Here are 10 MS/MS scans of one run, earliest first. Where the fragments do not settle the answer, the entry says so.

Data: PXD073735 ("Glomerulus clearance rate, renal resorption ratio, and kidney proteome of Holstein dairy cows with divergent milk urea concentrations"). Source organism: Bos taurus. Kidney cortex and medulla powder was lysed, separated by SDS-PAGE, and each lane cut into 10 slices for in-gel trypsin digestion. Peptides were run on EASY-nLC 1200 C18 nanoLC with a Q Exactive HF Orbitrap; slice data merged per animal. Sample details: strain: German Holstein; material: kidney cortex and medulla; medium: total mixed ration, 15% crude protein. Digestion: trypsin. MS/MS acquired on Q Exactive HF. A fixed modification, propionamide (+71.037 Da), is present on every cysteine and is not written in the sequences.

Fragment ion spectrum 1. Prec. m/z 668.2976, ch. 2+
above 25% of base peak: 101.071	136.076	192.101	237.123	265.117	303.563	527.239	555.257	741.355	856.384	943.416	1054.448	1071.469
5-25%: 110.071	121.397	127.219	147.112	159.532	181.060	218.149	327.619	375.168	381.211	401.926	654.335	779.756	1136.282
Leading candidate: YTQSN(deam)SVCYAK (confident, 99%)
Elemental formula: C57H86N14O21S
Precursor mass error: -0.5 ppm
Explained intensity: 74%
Peak assignments: 136.076 = immonium Y, 943.416 = y8+, 237.123 = a2+, 101.071 = immonium Q, 856.384 = y7+, 741.355 = y6+, 1054.448 = y9-NH3+, 527.239 = y9-H2O++, 555.257 = y4+, 265.117 = b2+, 1071.469 = y9+, 147.112 = y1+, 218.149 = y2+, 375.168 = b3-H2O+, 381.211 = y3+

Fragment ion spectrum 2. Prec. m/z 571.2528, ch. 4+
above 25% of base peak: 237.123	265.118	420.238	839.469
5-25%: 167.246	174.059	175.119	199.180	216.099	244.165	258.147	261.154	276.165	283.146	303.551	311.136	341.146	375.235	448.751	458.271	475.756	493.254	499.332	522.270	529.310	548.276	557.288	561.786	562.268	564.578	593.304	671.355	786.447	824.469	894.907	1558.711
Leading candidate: TYFSCTSAHTSTGDGTAM(ox)VTR picked at isotope +1 (probable, 90%)
Elemental formula: C93H145N27O36S2
Explained intensity: 38%
Peak assignments: 237.123 = a2+, 265.118 = b2+, 175.119 = y1+, 529.310 = y5-CH4SO+, 522.270 = y4+, 458.271 = y4-CH4SO+, 593.304 = y5+, 375.235 = y3+, 276.165 = y2+

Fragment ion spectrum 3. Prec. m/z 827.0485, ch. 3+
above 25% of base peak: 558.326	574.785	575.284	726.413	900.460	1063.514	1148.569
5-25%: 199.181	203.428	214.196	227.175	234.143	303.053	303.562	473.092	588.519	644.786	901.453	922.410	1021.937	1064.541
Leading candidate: LLEGDEGPNTGGM(ox)GAYCPAPQVSK picked at isotope +1 (probable, 85%)
Elemental formula: C104H164N28O38S2
Explained intensity: 53%
Peak assignments: 726.413 = y7+, 558.326 = y5+, 900.460 = y8+, 1063.514 = y9+, 199.181 = a2+, 234.143 = y2+, 227.175 = b2+

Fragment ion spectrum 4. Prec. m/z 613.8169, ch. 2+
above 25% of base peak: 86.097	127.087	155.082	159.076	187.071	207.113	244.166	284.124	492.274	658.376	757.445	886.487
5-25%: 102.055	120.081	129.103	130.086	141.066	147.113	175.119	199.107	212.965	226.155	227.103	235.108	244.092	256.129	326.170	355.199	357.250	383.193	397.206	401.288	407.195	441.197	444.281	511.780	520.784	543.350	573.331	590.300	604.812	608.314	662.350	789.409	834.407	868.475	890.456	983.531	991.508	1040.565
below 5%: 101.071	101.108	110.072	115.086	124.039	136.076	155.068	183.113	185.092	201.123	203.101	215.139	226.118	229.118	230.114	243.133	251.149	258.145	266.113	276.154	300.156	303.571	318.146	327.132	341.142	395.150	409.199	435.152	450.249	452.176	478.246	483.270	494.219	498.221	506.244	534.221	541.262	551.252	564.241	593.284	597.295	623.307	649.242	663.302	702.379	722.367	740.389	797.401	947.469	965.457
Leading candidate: not identified

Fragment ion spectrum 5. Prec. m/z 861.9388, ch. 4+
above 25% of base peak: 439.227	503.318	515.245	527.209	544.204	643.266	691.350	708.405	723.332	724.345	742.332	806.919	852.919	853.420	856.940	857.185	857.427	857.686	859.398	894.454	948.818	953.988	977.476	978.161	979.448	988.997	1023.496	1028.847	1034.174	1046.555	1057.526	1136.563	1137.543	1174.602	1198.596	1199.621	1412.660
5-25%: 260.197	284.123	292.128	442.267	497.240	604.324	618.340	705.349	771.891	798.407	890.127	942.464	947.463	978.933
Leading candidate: QTIGNSCGTIGLIHAVANNQDKLEFEDGSVLK picked at isotope +2 (likely, 75%); else QTIGN(deam)SCGTIGLIHAVANNQDKLEFEDGSVLK picked at isotope +1 (unlikely, 10%)
Peak assignments (first sequence): 856.940 = parent-H2O++++, 1023.496 = y9+, 503.318 = y5+, 988.997 = y18++, 894.454 = y8+, 1057.526 = y19++, 1034.174 = y29+++, 857.185 = parent-NH3++++, 1136.563 = y10+, 1198.596 = b12-H2O+, 705.349 = y19+++, 890.127 = y25+++, 942.464 = b26+++, 260.197 = y2+, 497.240 = b5-NH3+, 618.340 = y6+

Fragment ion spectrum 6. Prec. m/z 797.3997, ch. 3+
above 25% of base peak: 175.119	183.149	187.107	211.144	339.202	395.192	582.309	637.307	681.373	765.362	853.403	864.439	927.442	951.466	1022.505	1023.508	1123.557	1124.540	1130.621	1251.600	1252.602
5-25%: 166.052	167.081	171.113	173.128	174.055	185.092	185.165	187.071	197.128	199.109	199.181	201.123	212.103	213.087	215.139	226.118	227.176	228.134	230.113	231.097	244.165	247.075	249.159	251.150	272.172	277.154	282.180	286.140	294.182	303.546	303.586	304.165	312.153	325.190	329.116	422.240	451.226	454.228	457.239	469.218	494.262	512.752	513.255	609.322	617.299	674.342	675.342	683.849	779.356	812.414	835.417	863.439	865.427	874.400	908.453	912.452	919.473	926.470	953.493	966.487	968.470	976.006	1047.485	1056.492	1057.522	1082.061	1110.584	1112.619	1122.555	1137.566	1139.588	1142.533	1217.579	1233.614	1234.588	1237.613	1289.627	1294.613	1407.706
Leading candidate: HLM(ox)ALVMDPLQTASVQWFER picked at isotope +2 (confident, 99%)
Elemental formula: C107H166N28O30S2
Explained intensity: 49%
Peak assignments: 927.442 = b8+, 1023.508 = y8+ M+1, 1123.557 = y9+, 951.466 = y7+, 681.373 = b6+, 175.119 = y1+, 1022.505 = y8+, 765.362 = y5+, 864.439 = y6+, 582.309 = b5+, 637.307 = y4+, 1252.602 = y10+ M+1, 339.202 = int PLQ, 1251.600 = y10+, 513.255 = b9++ M+1, 1137.566 = b10+, 512.752 = b9++, 863.439 = b8-CH4SO+, 451.226 = y3+, 454.228 = int DPLQ, 226.118 = y3++, 812.414 = b7+, 1234.588 = y10-NH3+, 1233.614 = y10-H2O+, 304.165 = y2+, 251.150 = b2+, 617.299 = y10-H2O++, 675.342 = b12-NH3++, 674.342 = y11-NH3++, 469.218 = b4+, 683.849 = b12++

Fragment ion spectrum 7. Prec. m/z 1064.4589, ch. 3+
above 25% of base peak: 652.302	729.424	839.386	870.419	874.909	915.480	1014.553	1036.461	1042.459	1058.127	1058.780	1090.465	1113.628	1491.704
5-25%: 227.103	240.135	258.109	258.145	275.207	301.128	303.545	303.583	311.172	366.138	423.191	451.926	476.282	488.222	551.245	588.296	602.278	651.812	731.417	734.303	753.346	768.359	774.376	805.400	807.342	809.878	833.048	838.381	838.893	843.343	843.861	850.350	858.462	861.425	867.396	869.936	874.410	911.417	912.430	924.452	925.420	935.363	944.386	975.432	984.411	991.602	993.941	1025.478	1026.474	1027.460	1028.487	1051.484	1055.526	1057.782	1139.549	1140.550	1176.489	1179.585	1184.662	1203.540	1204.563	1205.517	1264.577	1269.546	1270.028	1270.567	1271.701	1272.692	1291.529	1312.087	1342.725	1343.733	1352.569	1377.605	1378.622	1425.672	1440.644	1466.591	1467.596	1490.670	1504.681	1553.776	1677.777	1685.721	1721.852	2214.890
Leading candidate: WNDYDRPEEFN(deam)FASDVLDHWTQM(ox)EK picked at isotope +2 (probable, 90%)
Elemental formula: C142H193N35O48S
Explained intensity: 34%
Peak assignments: 1042.459 = parent-CH4SO+++, 1058.127 = parent-NH3+++, 652.302 = y5+, 839.386 = y6+ M+1, 1090.465 = y8+, 944.386 = b15++, 838.381 = y6+, 1378.622 = y22-H2O++, 1467.596 = b11+, 258.145 = y2-H2O+, 1057.782 = parent-H2O+++, 1203.540 = y9+, 1140.550 = y9-CH4SO+ M+1, 774.376 = y6-CH4SO+, 1139.549 = y9-CH4SO+, 1176.489 = b19++, 1504.681 = y12+, 850.350 = b6+, 975.432 = y7+, 1269.546 = b20++, 2214.890 = b18+, 488.222 = y7++, 1352.569 = b10+, 301.128 = b2+, 602.278 = y9++, 984.411 = y16-NH3++, 651.812 = y10++, 935.363 = b15-H2O++, 588.296 = y5-CH4SO+, 734.303 = b11++, 551.245 = y4+, 423.191 = y3+, 843.343 = b13++

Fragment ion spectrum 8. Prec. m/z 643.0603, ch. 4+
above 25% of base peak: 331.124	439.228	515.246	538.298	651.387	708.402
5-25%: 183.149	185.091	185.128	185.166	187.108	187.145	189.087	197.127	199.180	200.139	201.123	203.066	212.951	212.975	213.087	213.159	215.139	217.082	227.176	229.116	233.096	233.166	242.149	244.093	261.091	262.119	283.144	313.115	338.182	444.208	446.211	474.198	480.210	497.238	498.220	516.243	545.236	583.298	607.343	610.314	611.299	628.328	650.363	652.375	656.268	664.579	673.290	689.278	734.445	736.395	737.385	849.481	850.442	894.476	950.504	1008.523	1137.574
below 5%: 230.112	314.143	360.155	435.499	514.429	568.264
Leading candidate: SDQIALPDFNAGAMENWGLVTYR picked at isotope +1 (probable, 95%)
Elemental formula: C114H170N30O36S
Explained intensity: 69%
Peak assignments: 708.402 = y6+, 538.298 = y4+, 439.228 = y3+, 515.246 = b5+, 331.124 = b3+, 651.387 = y5+, 628.328 = b6+, 213.087 = int PD, 1008.523 = y8+, 894.476 = y7+, 444.208 = b4+, 474.198 = int PDFN, 545.236 = int PDFNA, 244.093 = int DQ, 201.123 = int VT, 185.128 = int IA, 233.096 = int ME-CO, 1137.574 = y9+, 203.066 = b2+, 338.182 = y2+, 261.091 = int ME, 242.149 = int QI, 610.314 = b6-H2O+, 185.166 = int LV-CO, 262.119 = int FN, 497.238 = b5-H2O+, 498.220 = b5-NH3+, 313.115 = b3-H2O+, 611.299 = b6-NH3+, 213.159 = int LV, 185.091 = int PD-CO, 314.143 = int NAGA, 360.155 = int PDF

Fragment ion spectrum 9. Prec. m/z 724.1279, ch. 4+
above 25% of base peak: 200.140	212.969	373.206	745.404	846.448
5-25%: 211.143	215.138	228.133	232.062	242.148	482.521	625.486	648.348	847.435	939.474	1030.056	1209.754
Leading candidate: NLQQWYIEEFKDPLLQTPPAWFK picked at isotope +2 (possible, 60%)
Peak assignments: 745.404 = y6+, 846.448 = y7+, 200.140 = a2+, 373.206 = y6++, 1030.056 = y17++, 242.148 = int LQ, 648.348 = y5+, 211.143 = int PL, 228.133 = b2+

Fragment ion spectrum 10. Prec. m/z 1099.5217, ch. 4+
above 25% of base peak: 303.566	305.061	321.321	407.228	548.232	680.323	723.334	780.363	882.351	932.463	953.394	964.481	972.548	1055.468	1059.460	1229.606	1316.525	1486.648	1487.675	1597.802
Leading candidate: FPSEYVPTVFDNYAVTVM(ox)IGGEPYTLGLFDTAGQEDYDR picked at isotope +2 (possible, 55%)
Peak assignments: 882.351 = y7+, 723.334 = b6+, 1316.525 = y11+, 1486.648 = y13+, 953.394 = y8+